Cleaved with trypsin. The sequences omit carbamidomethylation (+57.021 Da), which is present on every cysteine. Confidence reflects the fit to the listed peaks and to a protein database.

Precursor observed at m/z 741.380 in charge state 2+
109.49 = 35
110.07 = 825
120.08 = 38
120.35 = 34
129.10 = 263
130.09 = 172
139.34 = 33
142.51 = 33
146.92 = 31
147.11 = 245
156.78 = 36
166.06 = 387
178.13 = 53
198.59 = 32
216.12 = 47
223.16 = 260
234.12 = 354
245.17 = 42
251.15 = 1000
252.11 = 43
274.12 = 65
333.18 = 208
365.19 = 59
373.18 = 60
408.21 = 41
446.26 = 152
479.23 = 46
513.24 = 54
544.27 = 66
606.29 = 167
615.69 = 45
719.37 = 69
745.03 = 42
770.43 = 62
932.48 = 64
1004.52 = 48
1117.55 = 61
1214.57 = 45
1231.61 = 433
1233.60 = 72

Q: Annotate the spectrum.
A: y(1) +K 147.11, y(3) +GE 333.18, y(4) +L 446.26, y(5) +C 606.29, y(6) +L 719.37, y(8) +NV 932.48, y(10) +NA 1117.55, y(11) +N 1231.61, b(2) +LH 251.15, b(3) +N 365.19, b(4) +N 479.23, y(1)-H2O 129.10, y(1)-NH3 130.09, y(11)-NH3 1214.57, b(7)-H2O^2+ 373.18, a(2) 223.16, int(HN) 252.11, int(LC) 274.12, H immonium 110.07

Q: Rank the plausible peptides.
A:
  LHNNANVLCLGEK | 99%